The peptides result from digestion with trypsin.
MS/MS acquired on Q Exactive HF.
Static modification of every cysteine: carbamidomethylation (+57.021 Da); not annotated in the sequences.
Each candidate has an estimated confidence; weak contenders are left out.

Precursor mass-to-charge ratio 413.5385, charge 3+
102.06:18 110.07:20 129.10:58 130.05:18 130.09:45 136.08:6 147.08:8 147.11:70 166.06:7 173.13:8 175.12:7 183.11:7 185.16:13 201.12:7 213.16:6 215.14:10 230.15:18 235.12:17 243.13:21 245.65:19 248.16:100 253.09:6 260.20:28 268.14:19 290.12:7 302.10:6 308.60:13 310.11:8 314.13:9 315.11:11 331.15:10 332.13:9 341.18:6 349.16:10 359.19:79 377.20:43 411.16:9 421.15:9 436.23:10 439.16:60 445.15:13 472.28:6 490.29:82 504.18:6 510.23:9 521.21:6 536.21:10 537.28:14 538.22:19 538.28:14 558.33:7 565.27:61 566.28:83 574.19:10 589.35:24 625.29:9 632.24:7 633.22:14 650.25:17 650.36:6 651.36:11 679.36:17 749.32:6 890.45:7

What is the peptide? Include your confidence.
NPHN(+0.98)GEVIETK
Posterior probability: 95%

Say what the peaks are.
102.06 (Imm-E), 110.07 (Imm-H), 129.10 (y1-18), 130.09 (y1-17), 147.11 (y1), 185.16 (int(VI-28)), 213.16 (int(VI)), 215.14 (int(IE-28)), 230.15 (y2-18), 235.12 (int(PH)), 243.13 (int(IE)), 245.65 (y4^2), 248.16 (y2), 253.09 (int(HN(+0.98))), 302.10 (int(N(+0.98)GE)), 310.11 (int(HN(+0.98)G)), 331.15 (b3-18), 332.13 (b3-17), 349.16 (b3), 359.19 (y3-18), 377.20 (y3), 439.16 (int(HN(+0.98)GE)), 472.28 (y4-18), 490.29 (y4), 504.18 (b5-17), 521.21 (b5), 536.21 (int(PHN(+0.98)GE)), 589.35 (y5), 632.24 (b6-18), 633.22 (b6-17), 650.25 (b6), 749.32 (b7), 890.45 (y8)

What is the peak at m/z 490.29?
That peak, m/z 490.29, is y4: the last 4 residues (IETK), charge 1+.